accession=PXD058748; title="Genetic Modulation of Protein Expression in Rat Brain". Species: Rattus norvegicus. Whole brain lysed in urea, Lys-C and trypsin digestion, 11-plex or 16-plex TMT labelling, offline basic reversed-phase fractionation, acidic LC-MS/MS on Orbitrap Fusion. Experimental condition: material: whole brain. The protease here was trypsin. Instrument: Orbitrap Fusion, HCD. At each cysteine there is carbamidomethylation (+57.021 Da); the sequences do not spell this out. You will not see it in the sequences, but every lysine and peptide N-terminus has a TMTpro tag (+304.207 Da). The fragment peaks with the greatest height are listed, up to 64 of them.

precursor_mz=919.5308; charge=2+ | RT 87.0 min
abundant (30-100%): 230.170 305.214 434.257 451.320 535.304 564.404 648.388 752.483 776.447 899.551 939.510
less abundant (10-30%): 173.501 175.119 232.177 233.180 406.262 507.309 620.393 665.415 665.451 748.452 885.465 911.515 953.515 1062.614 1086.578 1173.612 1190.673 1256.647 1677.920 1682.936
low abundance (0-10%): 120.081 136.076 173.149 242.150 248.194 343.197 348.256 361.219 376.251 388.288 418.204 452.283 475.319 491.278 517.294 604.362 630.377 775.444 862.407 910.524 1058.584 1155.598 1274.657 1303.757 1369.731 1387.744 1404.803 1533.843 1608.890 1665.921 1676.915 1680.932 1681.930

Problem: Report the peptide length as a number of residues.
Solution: Its length is 10 residues.

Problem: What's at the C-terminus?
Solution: K, lysine.

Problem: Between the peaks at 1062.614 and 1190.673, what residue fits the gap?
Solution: Gap of 128.059 observed, consistent with residue mass 128.059 for glutamine (Q).

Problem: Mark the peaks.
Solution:
451.320  y1 +K
564.404  y2 +L
665.451  y3 +T
752.483  y4 +S
899.551  y5 +F
1062.614  y6 +Y
1190.673  y7 +Q
1303.757  y8 +L
1404.803  y9 +T
434.257  b1 +E
535.304  b2 +T
648.388  b3 +L
776.447  b4 +Q
939.510  b5 +Y
1086.578  b6 +F
1173.612  b7 +S
1274.657  b8 +T
1387.744  b9 +L
517.294  b2-H2O
630.377  b3-H2O
1155.598  b7-H2O
1256.647  b8-H2O
1369.731  b9-H2O
406.262  a1
507.309  a2
620.393  a3
748.452  a4
911.515  a5
1058.584  a6
910.524  precursor-H2O++
242.150  int LQ
343.197  int TLQ
120.081  imm. F
136.076  imm. Y
305.214  cleaved tag

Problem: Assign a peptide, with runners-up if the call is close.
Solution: ETLQYFSTLK
Posterior probability: 0.99
Other candidates: none close

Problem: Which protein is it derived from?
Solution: Geranylgeranyl transferase type-2 subunit alpha (Rabggta, Q08602), residues 403 to 412.

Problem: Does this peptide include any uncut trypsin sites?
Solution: None.

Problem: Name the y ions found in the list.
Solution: y1, y2, y3, y4, y5, y6, y7, y8 and y9.

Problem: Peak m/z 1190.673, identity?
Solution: It is y7 at m/z 1190.673: the last 7 residues (QYFSTLK), charge 1+.